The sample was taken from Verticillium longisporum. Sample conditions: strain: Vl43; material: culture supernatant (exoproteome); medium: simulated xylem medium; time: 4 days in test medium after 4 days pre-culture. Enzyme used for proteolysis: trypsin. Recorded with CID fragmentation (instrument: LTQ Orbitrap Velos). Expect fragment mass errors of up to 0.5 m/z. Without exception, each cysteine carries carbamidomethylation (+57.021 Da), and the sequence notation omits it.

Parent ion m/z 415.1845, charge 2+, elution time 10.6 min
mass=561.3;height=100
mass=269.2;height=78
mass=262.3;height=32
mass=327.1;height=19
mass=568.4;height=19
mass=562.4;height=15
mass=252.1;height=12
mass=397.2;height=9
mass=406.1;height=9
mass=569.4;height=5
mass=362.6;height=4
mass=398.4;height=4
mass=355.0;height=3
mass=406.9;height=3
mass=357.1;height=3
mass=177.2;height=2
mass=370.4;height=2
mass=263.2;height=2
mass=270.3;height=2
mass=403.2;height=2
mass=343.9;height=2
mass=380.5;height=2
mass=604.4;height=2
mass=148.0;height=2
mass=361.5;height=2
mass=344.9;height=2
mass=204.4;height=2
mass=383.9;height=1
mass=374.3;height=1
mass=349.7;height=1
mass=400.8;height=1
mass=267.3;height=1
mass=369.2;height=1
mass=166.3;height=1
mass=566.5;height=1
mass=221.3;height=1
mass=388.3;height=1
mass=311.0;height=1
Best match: MHPSDSR
Chance of being right: 85%
Other possibilities: other, probability 15%
Formula: C32H52N12O12S | Theoretical neutral mass: 828.3548 Da | Precursor mass error: -0.5 ppm | Backbone bonds with an ion: 2 of 6 | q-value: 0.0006 | Order taken from the database: M1-H2, P3-D5, S6-R7
Peak assignments: 252.1 [b2-17], 262.3 [y2], 269.2 [b2], 406.1 [prec-18(2+)], 561.3 [y5], 562.4 [y5+i], 568.4 [b5], 569.4 [b5+i]